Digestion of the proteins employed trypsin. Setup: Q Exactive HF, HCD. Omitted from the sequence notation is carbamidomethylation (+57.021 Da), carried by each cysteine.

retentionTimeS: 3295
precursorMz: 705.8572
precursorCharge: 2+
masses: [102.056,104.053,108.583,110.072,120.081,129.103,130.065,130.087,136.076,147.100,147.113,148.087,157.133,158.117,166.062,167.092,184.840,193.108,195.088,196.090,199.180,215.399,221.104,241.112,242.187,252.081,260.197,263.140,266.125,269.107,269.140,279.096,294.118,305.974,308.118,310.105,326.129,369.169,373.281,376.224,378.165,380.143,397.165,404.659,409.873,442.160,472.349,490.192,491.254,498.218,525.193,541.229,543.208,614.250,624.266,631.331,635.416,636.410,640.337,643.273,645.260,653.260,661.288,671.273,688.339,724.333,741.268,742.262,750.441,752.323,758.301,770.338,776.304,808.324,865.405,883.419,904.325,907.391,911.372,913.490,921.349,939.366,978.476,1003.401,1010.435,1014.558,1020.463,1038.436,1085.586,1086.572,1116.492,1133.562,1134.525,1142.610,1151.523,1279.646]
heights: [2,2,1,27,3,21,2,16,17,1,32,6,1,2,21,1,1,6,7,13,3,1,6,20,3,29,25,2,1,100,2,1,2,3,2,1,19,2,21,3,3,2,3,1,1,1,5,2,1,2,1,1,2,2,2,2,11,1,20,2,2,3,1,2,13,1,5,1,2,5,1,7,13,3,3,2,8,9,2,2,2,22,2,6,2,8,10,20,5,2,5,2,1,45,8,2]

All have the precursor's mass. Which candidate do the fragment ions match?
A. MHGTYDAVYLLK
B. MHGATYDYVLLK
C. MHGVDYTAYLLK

Candidate B. Matched fragment ions of the b and y series: 13 for A, 18 for B and 11 for C.

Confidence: 99%
Labelled peaks: y1 (147.113) | y2 (260.197) | y3 (373.281) | y4 (472.349) | y5 (635.416) | y6 (750.441) | y8 (1014.558) | y9 (1085.586) | y10 (1142.610) | y11 2+ (640.337) | b2 (269.107) | b3 (326.129) | b4 (397.165) | b5 (498.218) | b7 (776.304) | b8 (939.366) | b9 (1038.436) | b10 (1151.523) | y1-H2O (129.103) | y1-NH3 (130.087) | y2-H2O (242.187) | y11-H2O 2+ (631.331) | b3-H2O (308.118) | b6-H2O (643.273) | b7-H2O (758.301) | b8-H2O (921.349) | a2 (241.112) | a4 (369.169) | a8 (911.372) | a9 (1010.435) | internal-HG-CO (167.092) | internal-HG (195.088) | internal-YV (263.140) | internal-HGA (266.125) | internal-YD (279.096) | internal-YVL (376.224) | internal-DYV (378.165) | internal-TYD (380.143) | internal-YDY (442.160) | internal-DYVL (491.254) | internal-YDYV (541.229) | internal-TYDY (543.208) | imm(M) (104.053) | imm(H) (110.072) | imm(Y) (136.076)